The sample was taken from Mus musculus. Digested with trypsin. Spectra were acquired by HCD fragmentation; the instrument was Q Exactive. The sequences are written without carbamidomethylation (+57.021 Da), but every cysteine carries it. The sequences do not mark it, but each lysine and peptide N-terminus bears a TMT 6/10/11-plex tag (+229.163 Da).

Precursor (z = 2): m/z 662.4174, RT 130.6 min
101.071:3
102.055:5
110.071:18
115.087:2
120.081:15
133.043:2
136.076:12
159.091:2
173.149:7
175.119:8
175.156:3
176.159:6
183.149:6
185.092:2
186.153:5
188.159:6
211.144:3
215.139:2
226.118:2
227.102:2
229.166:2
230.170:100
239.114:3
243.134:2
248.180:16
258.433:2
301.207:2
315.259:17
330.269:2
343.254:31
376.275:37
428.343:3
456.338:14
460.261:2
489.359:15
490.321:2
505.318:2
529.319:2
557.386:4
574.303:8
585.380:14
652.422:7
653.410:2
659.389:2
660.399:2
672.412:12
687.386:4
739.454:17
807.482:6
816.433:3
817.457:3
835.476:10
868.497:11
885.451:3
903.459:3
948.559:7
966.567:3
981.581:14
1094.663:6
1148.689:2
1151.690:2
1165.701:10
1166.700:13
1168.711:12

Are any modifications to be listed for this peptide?
No, nothing to report.

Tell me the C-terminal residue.
K (lysine).

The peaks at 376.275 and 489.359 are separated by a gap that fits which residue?
The gap equals 113.084 and corresponds to leucine or isoleucine (L/I), which has a residue mass of 113.084.

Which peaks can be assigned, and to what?
102.06 (imm. E); 136.08 (imm. Y); 215.14 (LE-28 internal); 230.17 (cleaved tag); 243.13 (LE internal); 315.26 (a1); 343.25 (b1); 376.28 (y1); 428.34 (a2); 456.34 (b2); 489.36 (y2); 557.39 (a3); 585.38 (b3); 652.42 (y3); 653.41 (precursor-18^2+); 672.41 (b4); 739.45 (y4); 807.48 (a5); 817.46 (b5-18); 835.48 (b5); 868.50 (y5); 948.56 (b6); 981.58 (y6)

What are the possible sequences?
LLESYLK
Estimated probability: 0.99
Lower-ranked matches: none close

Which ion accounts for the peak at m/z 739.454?
The signal at m/z 739.454 is annotated y4: the last 4 residues (SYLK), charge 1+.

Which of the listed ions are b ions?
b1, b2, b3, b4, b5 and b6.

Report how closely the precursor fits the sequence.
Theoretical m/z 662.4180; mass error -1.0 ppm.

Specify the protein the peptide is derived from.
Cilia- and flagella-associated protein 36 (Cfap36, Q8C6E0), residues 64 to 70.